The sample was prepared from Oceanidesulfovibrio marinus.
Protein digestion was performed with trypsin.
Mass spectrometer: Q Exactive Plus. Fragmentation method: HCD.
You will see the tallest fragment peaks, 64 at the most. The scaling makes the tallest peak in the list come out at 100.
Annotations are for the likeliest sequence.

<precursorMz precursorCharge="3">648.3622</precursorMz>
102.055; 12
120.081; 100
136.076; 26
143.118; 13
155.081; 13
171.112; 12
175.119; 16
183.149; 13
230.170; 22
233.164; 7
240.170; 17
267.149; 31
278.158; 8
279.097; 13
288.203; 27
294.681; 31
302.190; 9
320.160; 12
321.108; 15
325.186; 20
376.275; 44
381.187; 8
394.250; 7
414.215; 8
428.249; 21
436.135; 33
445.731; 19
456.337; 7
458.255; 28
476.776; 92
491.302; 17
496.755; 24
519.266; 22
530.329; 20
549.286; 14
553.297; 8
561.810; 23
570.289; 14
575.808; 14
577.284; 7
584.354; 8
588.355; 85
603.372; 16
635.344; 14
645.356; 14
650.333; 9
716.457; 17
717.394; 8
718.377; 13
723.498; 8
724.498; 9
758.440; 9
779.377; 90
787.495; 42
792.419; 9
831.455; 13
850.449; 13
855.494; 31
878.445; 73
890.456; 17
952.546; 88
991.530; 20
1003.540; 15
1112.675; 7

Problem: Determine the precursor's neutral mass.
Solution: Neutral mass: 1942.065 Da; formula: (m/z − 1.00728) × 3.

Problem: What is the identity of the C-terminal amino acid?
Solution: R, arginine.

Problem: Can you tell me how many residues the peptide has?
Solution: Length: 15 residues.

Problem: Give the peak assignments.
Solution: {"175.119": "y1", "288.203": "y2", "530.329": "y4", "645.356": "y5", "758.440": "y6", "855.494": "y7", "428.249": "y7++", "952.546": "y8", "476.776": "y8++", "549.286": "b3", "650.333": "b4", "779.377": "b5", "878.445": "b6", "991.530": "b7", "850.449": "a6", "102.055": "imm. E", "120.081": "imm. F", "230.170": "cleaved tag"}

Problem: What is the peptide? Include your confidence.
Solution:
1. [TMT6plex]-FGDTEVIPPIDLEIR (prob. 99%)